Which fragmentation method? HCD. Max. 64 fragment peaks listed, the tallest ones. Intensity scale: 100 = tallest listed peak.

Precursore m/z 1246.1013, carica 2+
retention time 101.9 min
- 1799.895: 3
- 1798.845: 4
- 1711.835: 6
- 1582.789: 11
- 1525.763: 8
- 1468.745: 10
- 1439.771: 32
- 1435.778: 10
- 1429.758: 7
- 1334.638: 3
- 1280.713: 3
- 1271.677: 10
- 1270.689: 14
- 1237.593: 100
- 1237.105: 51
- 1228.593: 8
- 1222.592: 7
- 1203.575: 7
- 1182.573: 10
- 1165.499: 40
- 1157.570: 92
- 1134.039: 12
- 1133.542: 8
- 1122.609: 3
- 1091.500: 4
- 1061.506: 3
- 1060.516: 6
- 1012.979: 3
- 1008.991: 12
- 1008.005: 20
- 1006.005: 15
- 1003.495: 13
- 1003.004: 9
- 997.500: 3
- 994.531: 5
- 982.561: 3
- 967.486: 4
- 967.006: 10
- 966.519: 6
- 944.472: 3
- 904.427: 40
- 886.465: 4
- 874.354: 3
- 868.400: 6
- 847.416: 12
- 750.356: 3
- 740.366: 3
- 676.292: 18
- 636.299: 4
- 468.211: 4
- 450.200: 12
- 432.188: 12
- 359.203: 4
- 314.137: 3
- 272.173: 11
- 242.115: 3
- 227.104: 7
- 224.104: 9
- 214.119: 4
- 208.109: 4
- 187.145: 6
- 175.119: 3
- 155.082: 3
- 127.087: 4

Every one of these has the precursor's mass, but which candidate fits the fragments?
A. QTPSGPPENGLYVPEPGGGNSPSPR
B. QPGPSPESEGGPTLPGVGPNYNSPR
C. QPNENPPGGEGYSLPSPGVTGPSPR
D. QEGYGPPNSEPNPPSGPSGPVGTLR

B, namely QPGPSPESEGGPTLPGVGPNYNSPR.

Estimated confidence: firm, 99%
Interpreted peaks: 175.12 y1 | 272.17 y2 | 359.20 y3 | 636.30 y5 | 750.36 y6 | 847.42 y7 | 904.43 y8 | 1003.50 y9 | 1060.52 y10 | 1157.57 y11 | 1468.75 y14 | 1525.76 y15 | 1582.79 y16 | 1711.84 y17 | 1798.85 y18 | 1012.98 y20²⁺ | 1133.54 y23²⁺ | 1334.64 b14 | 208.11 b2-H2O | 450.20 b5-NH3 | 676.29 b7-NH3 | 1237.11 precursor-H2O²⁺ | 1237.59 precursor-NH3²⁺ | 127.09 PG-CO internal | 155.08 PG internal | 214.12 GVG internal | 224.10 GPS-H2O internal | 227.10 PE internal | 242.12 GPS internal | 314.14 SPE internal | 432.19 GPNY internal | 1134.04 y23²⁺ 13C